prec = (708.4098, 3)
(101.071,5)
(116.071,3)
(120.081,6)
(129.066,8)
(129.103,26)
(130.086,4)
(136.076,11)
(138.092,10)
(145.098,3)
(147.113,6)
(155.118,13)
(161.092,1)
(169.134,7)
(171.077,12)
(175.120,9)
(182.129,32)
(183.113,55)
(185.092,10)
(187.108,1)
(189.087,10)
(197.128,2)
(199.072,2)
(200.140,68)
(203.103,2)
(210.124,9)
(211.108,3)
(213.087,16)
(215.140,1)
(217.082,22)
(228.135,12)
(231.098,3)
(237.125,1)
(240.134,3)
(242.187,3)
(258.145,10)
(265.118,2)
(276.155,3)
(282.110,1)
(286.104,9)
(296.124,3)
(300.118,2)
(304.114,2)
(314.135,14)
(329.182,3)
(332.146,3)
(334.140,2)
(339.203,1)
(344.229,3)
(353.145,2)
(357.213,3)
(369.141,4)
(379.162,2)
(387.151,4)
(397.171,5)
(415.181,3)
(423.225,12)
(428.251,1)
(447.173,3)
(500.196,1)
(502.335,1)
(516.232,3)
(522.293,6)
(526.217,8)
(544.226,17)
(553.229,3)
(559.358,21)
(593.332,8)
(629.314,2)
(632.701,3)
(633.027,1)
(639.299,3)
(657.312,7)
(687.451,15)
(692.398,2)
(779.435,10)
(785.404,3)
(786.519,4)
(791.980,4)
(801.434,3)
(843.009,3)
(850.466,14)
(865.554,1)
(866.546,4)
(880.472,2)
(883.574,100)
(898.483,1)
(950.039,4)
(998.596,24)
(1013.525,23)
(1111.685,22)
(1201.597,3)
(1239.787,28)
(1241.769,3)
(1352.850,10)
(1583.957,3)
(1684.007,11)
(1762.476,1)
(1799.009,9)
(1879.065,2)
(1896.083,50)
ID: QVPDTTEIKLDPVKGTLIR
Estimated probability: 99%
Mods: none
Theoretical neutral mass: 2122.1998 Da
Precursor error: +3.7 ppm
Measured neutral mass: 2122.208 Da
Fragment matches: y8 at 883.574 | a2 at 200.140 | y17 at 1896.083 | y11 at 1239.787 | y9 at 998.596 | y10 at 1111.685 | y5 at 559.358 | internal PDTTE at 544.226 | internal PD at 213.087 | y6 at 687.451 | internal PDT at 314.135 | b2 at 228.135 | y15 at 1684.007 | internal PD-CO at 185.092 | y12 at 1352.850 | b2-H2O at 210.124 | y1 at 175.120 | internal VP-CO at 169.134 | internal PDTTEI at 657.312 | a1 at 101.071 | y14^2+ at 791.980 | y7 at 786.519 | y8-NH3 at 866.546 | y6^2+ at 344.229 | internal KLD at 357.213 | y17^3+ at 632.701 | internal TE at 231.098 | internal PDTT at 415.181 | internal PDT-H2O at 296.124 | internal DTTE at 447.173 | internal IK at 242.187 | internal TTE at 332.146 | b2-NH3 at 211.108 | internal VP at 197.128 | y17-NH3 at 1879.065 | internal TT at 203.103 | internal TL at 215.140 | y4 at 502.335 | y8-H2O at 865.554
Apparently also in the isolation window: TDSTYASVAVFEK (2+, m/z 709.35): y1 at 147.113 | b2 at 217.082 | y2 at 276.155 | b3 at 304.114 | y3 at 423.225 | y4 at 522.293 | y5 at 593.332 | y6 at 692.398 | y7 at 779.435 | y8 at 850.466 | y9 at 1013.525

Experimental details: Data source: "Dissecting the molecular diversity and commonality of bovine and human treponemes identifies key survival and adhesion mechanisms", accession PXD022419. Experimental condition: material: cell pellet. Proteolysis was carried out with trypsin. Mass spectrometer: Q Exactive.